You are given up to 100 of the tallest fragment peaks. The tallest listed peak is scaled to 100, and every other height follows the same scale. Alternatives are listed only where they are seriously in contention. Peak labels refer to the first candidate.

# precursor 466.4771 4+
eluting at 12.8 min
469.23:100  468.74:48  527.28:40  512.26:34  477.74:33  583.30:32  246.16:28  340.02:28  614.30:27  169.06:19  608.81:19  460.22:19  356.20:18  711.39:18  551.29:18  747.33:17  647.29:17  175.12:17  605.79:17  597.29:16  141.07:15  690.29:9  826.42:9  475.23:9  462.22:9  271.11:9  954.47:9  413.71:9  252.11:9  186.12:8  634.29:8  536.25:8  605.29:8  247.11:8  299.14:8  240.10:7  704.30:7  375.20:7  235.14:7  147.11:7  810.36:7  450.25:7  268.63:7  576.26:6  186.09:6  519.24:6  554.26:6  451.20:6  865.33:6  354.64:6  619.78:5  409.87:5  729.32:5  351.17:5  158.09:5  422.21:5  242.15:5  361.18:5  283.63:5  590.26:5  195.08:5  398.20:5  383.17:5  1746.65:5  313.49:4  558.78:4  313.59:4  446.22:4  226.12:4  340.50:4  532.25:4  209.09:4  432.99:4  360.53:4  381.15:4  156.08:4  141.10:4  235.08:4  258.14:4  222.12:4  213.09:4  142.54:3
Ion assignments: 158.09 = y1-NH3; 175.12 = y1; 186.09 = GQ internal; 186.12 = b2; 246.16 = y2; 283.63 = y5-NH3 2+; 356.20 = y6 2+; 375.20 = y3; 398.20 = b4-CH4SO; 413.71 = y7 2+; 462.22 = p-NH3 4+; 468.74 = y8-H2O 2+; 469.23 = y8-NH3 2+; 477.74 = y8 2+; 512.26 = y4; 519.24 = b9 2+; 527.28 = y9 2+; 583.30 = y5; 608.81 = y10 2+; 647.29 = b6; 711.39 = y6; 810.36 = b7; 826.42 = y7; 954.47 = y8
Candidate: GKEM(ox)GQYVQDKAHEAR, 99%
Modifications: oxidation on M4 | Elemental formula: C77H123N25O27S | Share of listed intensity explained: 52% | Bond coverage: 11 of 15 | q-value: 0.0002 | Neutral mass: 1861.879 Da | Stretches of unproven order: G1-K2, E3-Q6

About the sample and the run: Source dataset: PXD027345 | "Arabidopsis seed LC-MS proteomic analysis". The sample was obtained from Arabidopsis thaliana. The sample: strain: Columbia-0; material: germinating seeds; genotype: wild type; extract: total protein, chloroform/methanol precipitation, tryptic digest. Peptides were generated by digestion with trypsin. Instrument: Q Exactive HF (fragmentation by HCD).